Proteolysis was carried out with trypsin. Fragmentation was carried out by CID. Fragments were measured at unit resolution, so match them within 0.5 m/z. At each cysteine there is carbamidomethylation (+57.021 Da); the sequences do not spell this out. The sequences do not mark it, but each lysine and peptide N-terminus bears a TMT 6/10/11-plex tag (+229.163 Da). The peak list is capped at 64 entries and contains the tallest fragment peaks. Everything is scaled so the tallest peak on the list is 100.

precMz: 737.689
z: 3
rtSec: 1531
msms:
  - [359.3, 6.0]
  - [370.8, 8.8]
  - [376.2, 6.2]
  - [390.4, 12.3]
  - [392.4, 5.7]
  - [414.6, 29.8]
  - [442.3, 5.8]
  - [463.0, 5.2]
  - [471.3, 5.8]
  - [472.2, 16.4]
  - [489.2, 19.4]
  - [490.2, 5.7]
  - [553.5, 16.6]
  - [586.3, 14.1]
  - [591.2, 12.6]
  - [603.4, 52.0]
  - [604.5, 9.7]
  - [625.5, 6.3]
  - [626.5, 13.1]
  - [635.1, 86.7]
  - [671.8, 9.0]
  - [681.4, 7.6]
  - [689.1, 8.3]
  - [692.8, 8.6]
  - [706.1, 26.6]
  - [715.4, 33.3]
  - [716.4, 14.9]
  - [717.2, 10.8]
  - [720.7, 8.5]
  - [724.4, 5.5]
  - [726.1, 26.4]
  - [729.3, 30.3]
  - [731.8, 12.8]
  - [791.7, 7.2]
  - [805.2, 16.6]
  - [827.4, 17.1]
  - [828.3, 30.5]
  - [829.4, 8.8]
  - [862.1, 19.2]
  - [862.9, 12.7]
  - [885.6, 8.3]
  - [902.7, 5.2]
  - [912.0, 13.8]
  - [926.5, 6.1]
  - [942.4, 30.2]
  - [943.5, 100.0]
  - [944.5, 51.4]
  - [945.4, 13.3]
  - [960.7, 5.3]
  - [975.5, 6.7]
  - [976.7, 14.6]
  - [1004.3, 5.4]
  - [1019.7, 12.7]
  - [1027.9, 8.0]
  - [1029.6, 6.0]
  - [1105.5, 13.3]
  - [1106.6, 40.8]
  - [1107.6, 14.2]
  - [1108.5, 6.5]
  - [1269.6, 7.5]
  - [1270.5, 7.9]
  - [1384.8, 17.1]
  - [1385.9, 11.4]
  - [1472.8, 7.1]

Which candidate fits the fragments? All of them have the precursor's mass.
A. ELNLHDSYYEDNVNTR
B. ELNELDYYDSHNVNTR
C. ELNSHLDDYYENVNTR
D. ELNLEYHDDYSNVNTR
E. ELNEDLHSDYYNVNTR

Choice B (ELNELDYYDSHNVNTR). Number of matched b and y ions: 9 for A, 23 for B, 9 for C, 10 for D and 12 for E.

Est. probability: 99%
Peak labels:
b6+ 943.5
b8++ or y10++ 635.1
y5+ 603.4
b6+ isotope 944.5
b7+ 1106.6
b4+ 715.4
b5+ 828.3
y8+ 942.4
y4+ 489.2
b12++ 862.1
y7+ 827.4
y9++ 553.5
b4+ isotope 716.4
b7+ isotope 1107.6
b3+ 586.3
y9+ 1105.5
b8-H2O++ or y10-NH3++ 626.5
parent-H2O+++ 731.8
y5+ isotope 604.5
b5+ isotope 829.4
y6++ 370.8
b8+ 1269.6
b6-NH3+ 926.5
b1+ 359.3
y4-H2O+ 471.3
y4+ isotope 490.2